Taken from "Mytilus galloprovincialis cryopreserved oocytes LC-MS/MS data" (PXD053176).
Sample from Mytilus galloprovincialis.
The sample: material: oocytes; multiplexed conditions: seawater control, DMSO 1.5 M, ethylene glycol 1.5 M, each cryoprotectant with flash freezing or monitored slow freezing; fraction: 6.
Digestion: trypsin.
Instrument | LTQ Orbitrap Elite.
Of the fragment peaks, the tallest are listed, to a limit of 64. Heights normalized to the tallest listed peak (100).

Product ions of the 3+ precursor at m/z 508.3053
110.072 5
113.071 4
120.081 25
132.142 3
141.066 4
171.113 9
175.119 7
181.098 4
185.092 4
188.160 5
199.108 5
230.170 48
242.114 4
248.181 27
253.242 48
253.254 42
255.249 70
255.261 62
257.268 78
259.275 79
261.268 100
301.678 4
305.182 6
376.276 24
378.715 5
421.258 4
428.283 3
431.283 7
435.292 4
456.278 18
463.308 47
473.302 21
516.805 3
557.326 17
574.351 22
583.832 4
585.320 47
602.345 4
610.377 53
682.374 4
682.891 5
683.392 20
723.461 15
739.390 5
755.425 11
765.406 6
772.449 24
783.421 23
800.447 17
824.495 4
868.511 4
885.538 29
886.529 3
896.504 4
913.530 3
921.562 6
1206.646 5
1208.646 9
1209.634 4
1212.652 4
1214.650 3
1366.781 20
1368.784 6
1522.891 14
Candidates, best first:
* [+229.1629]-SREPTIFSK[+229.1629] (99%)
Modifications: a TMT 6/10/11-plex tag on the N-terminus and a TMT 6/10/11-plex tag on K9
Molecular formula: C63[13C]8H117N15[15N]2O19
Calculated monoisotopic mass: 1521.8921 Da
Mass error: +1.3 ppm
What each peak is: 376.276: y1 | 463.308: y2 | 610.377: y3 | 723.461: y4 | 921.562: y6 | 473.302: b2 | 602.345: b3 | 301.678: b3(2+) | 800.447: b5 | 913.530: b6 | 516.805: y7-H2O(2+) | 456.278: b2-NH3 | 585.320: b3-NH3 | 682.374: b4-NH3 | 783.421: b5-NH3 | 896.504: b6-NH3 | 574.351: a3 | 772.449: a5 | 885.538: a6 | 1522.891: precursor | 120.081: imm F | 230.170: cleaved tag